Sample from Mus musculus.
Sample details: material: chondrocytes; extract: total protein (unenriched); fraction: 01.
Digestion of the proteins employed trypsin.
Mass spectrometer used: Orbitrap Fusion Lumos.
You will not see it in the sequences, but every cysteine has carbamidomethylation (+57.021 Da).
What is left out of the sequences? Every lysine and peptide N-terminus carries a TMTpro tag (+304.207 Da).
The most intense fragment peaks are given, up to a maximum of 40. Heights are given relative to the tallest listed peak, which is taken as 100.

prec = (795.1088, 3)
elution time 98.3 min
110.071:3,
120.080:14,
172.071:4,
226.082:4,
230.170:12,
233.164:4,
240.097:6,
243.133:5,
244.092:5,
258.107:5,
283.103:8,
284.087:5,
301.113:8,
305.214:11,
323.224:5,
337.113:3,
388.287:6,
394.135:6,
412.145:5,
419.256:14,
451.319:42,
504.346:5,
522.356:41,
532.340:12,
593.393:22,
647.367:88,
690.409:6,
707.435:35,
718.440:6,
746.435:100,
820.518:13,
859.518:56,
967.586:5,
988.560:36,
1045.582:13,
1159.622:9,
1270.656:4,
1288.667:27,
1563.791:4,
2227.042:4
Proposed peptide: NIDVLEGNEQFINAAK
ID confidence: confident
PTMs: only the fixed ones; Explained intensity: 92%; Bond coverage: 15 of 15; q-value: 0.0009; Protein match: Trypsin (P00761); Protein's organism: Sus scrofa; Specificity: one end was not made by the enzyme; Order not fixed by the main ion series: none
Fragment matches:
immonium F	120.08
internal GN	172.07
internal NE-H2O	226.08
internal EQ-H2O	240.10
internal LE	243.13
internal NE	244.09
internal EQ	258.11
internal EGN-H2O	283.10
internal EGN	301.11
tag ion	305.21
b1	419.26
y1	451.32
a2	504.35
y2	522.36
b2	532.34
y3	593.39
b3	647.37
y4-NH3	690.41
y4	707.44
a4	718.44
b4	746.44
y5	820.52
b5	859.52
y6	967.59
b6	988.56
b7	1045.58
b8	1159.62
b9-H2O	1270.66
b9	1288.67
b11	1563.79